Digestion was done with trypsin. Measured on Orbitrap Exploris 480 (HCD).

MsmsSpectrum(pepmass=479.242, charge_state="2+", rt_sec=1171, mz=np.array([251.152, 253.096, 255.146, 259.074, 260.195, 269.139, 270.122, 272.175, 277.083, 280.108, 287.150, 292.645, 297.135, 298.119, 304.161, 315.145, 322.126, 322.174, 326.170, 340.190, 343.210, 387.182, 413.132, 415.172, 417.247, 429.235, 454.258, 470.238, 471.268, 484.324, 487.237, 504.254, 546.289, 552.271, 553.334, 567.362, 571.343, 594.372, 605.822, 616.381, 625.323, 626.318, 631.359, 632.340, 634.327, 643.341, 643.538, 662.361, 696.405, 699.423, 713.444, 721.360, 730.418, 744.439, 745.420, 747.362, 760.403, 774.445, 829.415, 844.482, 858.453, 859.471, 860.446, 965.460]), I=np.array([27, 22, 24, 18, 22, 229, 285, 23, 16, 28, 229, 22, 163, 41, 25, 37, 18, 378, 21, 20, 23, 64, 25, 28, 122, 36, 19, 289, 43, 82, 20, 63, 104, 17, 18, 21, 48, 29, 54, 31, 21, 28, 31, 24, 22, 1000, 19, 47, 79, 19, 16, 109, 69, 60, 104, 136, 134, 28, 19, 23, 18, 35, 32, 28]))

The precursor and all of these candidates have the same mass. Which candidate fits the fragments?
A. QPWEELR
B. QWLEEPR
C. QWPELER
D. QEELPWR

Result: C, QWPELER.

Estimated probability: 99%
Annotation: [(287.15, "a(2)"), (297.14, "b(2)-H2O"), (298.12, "b(2)-NH3"), (304.16, "y(2)"), (315.15, "b(2)"), (322.17, "y(5)++"), (417.25, "y(3)"), (470.24, "parent-H2O++"), (546.29, "y(4)"), (626.32, "y(5)-NH3"), (643.34, "y(5)"), (829.42, "y(6)")]
Likely co-fragmented peptide: NFKNPLSYQAPR (3+, m/z 478.92): y(3) 343.21, y(4) 471.27, b(4) 504.25, y(5) 634.33, y(6) 721.36